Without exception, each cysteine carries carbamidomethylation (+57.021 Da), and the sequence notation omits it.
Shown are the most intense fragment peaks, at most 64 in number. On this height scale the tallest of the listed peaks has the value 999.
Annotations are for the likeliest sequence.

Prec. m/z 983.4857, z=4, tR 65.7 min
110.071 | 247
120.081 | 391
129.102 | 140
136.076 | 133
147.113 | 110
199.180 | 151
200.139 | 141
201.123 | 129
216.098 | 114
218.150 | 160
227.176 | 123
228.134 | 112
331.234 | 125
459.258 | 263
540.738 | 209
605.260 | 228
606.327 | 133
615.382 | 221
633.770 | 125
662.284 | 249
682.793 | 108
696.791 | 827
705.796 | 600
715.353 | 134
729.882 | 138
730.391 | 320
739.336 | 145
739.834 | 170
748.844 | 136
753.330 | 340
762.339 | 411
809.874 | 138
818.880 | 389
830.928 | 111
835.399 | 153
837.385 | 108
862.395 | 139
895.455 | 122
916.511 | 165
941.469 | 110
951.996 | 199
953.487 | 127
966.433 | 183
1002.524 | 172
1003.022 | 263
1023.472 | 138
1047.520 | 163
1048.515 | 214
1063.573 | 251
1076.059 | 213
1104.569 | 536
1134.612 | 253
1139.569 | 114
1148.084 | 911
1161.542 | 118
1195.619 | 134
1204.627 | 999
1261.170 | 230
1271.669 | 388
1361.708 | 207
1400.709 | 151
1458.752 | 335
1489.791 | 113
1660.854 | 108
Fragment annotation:
mz,ion
147.113,y1 +K
218.150,y2 +A
331.234,y3 +I
615.382,y5 +K[+27.9949]Q
916.511,y8 +SVD
1063.573,y9 +F
1134.612,y10 +A
1271.669,y11 +H
1400.709,y12 +E
1660.854,y14 +FL
895.455,y15²⁺ +E
951.996,y16²⁺ +L
1002.524,y17²⁺ +T
1076.059,y18²⁺ +F
1104.569,y19²⁺ +G
1148.084,y20²⁺ +S
1204.627,y21²⁺ +L
1261.170,y22²⁺ +I
1361.708,y25²⁺ +GGS
837.385,b7
966.433,b8 +E
540.738,b9²⁺ +N
605.260,b10²⁺ +E
633.770,b11²⁺ +G
662.284,b12²⁺ +G
705.796,b13²⁺ +S
762.339,b14²⁺ +I
818.880,b15²⁺ +L
862.395,b16²⁺ +S
129.102,y1-H2O
200.139,y2-H2O
201.123,y2-NH3
1139.569,y20-NH3²⁺
1195.619,y21-H2O²⁺
696.791,b13-H2O²⁺
753.330,b14-H2O²⁺
809.874,b15-H2O²⁺
199.180,int(IL-CO)
227.176,int(IL)
110.071,H immonium
120.081,F immonium
1003.022,y17²⁺+i
Plausible peptides: {"GKHQQEEENEGGSILSGFTLEFLEHAFSVDK[+27.9949]QIAK": 0.85, "anything else": 0.15}
Modified residues: formylation on K31 | Calculated mass: 3929.9072 Da | Precursor mass error: +1.7 ppm | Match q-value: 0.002 | Protein: Glycinin G1 (GY1, P04776) | Order not fixed by the main ion series: G1-E7, F22-L23, S28-D30, K31-Q32

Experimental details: Sample details: organism: Glycine max; material: soybean protein isolate; extract: alkaline extraction, acid precipitation, soluble at pH 7.2, ultrafiltration 3 kDa. Protease: trypsin. Acquired on Orbitrap Exploris 480 with HCD.